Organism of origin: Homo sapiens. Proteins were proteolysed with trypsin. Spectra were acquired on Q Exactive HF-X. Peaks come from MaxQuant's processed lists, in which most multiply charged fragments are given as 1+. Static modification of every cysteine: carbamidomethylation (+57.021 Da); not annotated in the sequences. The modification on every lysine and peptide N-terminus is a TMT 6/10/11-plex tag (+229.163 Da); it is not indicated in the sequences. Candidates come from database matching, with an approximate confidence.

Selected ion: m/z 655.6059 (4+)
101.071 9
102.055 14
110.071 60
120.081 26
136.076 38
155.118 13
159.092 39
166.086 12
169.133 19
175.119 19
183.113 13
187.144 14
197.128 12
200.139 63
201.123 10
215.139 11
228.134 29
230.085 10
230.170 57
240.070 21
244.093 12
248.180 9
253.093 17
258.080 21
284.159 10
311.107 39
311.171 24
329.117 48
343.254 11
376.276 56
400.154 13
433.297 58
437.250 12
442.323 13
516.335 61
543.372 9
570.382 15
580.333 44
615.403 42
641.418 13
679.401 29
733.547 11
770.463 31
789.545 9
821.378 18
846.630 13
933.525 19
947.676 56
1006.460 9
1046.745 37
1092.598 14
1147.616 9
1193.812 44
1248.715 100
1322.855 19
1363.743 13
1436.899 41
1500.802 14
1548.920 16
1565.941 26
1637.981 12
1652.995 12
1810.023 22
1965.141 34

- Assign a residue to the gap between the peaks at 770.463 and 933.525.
  Peak-to-peak difference 163.062; matches tyrosine (Y), residue mass 163.063.

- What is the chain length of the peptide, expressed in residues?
  Length: 17 residues.

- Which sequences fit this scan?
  {"LVQAEYWHDPIKEDVYR": "99%"}

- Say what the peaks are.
  1248.715 y8, 110.071 H immonium, 230.170 tag ion, 159.092 W immonium, 136.076 Y immonium, 770.463 b5, 933.525 b6, 175.119 y1, 570.382 b3, 1500.802 y10, 102.055 E immonium, 641.418 b4, 442.323 b2, 1363.743 y9, 437.250 y3, 343.254 b1, 101.071 Q immonium